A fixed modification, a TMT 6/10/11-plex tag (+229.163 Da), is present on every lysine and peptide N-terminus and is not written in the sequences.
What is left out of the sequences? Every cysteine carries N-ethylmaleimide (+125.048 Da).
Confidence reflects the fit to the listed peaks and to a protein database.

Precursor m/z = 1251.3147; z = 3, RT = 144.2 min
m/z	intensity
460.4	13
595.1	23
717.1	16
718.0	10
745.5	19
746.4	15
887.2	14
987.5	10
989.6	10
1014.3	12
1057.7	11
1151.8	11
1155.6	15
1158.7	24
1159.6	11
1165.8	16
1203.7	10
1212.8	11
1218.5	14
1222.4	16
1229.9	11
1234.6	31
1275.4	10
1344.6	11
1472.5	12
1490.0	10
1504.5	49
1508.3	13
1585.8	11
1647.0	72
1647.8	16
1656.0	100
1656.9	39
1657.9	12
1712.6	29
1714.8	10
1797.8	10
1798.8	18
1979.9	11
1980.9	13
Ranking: {"VLPAQATEYAFAFIQ[+0.9840]VPQDEDARTDAVDSVVR": "30%", "VLPAQ[+0.9840]ATEYAFAFIQVPQDEDARTDAVDSVVR": "25%", "VLPAQATEYAFAFIQVPQ[+0.9840]DEDARTDAVDSVVR": "20%"}
Fragment matches, assuming the first: {"y4": 460.4, "y7": 745.5, "y11++": 595.1, "y13++": 717.1, "y16++": 887.2, "y19++": 1057.7, "y23++": 1275.4, "y26++": 1472.5, "y30++": 1656.0, "y31++": 1712.6, "b16": 1979.9, "b25++": 1504.5, "b28++": 1647.0, "b19-H2O++": 1151.8, "b16 isotope": 1980.9}

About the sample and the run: Organism: Mus musculus. Digestion was done with trypsin. Recorded with CID fragmentation (instrument: LTQ Orbitrap Velos). The fragment scans are low resolution (about ±0.5 m/z).